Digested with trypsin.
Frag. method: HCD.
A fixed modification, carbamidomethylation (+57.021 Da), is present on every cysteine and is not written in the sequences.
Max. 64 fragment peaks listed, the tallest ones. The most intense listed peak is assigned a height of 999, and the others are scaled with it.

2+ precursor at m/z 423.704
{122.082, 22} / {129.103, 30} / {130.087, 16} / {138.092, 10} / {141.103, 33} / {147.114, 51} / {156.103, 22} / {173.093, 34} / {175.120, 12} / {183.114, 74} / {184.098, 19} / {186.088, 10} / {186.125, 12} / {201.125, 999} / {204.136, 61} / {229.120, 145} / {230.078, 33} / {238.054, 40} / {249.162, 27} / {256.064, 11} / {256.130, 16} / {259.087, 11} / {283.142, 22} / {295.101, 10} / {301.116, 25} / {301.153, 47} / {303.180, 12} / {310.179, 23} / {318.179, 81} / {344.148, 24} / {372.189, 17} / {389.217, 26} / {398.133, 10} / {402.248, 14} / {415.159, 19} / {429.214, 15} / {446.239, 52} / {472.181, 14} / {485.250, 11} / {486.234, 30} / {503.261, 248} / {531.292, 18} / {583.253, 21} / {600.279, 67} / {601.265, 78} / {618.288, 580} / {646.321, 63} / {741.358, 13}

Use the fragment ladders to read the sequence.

The precursor at m/z 423.704, charge 2+, has a neutral mass of 845.393 Da.

From the C-terminus, the y series, with water plus one proton (19.018) as its origin:
y1 147.114: +128.096 = K
y2 204.136: +57.022 = G
y3 318.179: +114.043 = N
y4 389.217: +71.038 = A
y5 446.239: +57.022 = G
y6 503.261: +57.022 = G
y7 618.288: +115.027 = D
Delta (MH+ - last y): 228.11 = perhaps D + L/I, or E + V, or M + P (order unknown)

b ladder, starting at 1.007 for a proton, read from the N-terminus:
b2 229.120: +228.113 = perhaps D + L/I, or E + V, or M + P (order unknown)
b3 344.148: +115.028 = D

These singly charged ions give only part of the sequence: [gap 228.113]DGGANGK.

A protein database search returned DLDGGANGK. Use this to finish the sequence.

DL weighs 228.111, for the gap of 228.113.
Calculated mass 845.388 Da; observed 845.393 Da.

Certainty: 0.99
Fragment assignments: 147.114 (y1+), 204.136 (y2+), 318.179 (y3+), 389.217 (y4+), 446.239 (y5+), 503.261 (y6+), 618.288 (y7+), 229.120 (b2+), 344.148 (b3+), 129.103 (y1-H2O+), 130.087 (y1-NH3+), 186.125 (y2-H2O+), 301.153 (y3-NH3+), 372.189 (y4-NH3+), 429.214 (y5-NH3+), 486.234 (y6-NH3+), 600.279 (y7-H2O+), 601.265 (y7-NH3+), 201.125 (a2+), 186.088 (internal-AN), 230.078 (internal-DGG), 301.116 (internal-DGGA)